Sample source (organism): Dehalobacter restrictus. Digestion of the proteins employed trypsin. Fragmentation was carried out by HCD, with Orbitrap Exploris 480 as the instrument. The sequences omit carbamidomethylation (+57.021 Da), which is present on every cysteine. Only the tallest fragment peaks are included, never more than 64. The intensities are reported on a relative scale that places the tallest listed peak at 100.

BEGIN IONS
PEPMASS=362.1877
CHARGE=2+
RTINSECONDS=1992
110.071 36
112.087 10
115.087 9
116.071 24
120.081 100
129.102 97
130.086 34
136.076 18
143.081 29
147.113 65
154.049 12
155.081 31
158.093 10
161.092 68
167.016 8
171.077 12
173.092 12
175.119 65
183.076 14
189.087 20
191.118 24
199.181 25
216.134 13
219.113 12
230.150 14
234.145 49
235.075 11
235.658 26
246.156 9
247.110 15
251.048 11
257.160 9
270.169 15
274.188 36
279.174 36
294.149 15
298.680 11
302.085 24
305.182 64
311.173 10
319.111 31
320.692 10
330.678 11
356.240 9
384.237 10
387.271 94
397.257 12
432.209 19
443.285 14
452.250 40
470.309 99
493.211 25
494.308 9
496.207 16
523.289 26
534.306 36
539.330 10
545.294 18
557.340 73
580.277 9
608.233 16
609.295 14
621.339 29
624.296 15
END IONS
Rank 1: EAAFASK
Est. probability: 0.99
Error: +1.3 ppm | Backbone bonds with an ion: 5 of 6 | Taxon: Dehalobacter restrictus
Ions assigned: 120.081 (imm F), 129.102 (y1-H2O+), 147.113 (y1+), 305.182 (y3+), 234.145 (y2+), 452.250 (y4+), 130.086 (y1-NH3+), 523.289 (y5+), 183.076 (b2-H2O+), 216.134 (y2-H2O+), 173.092 (a2+)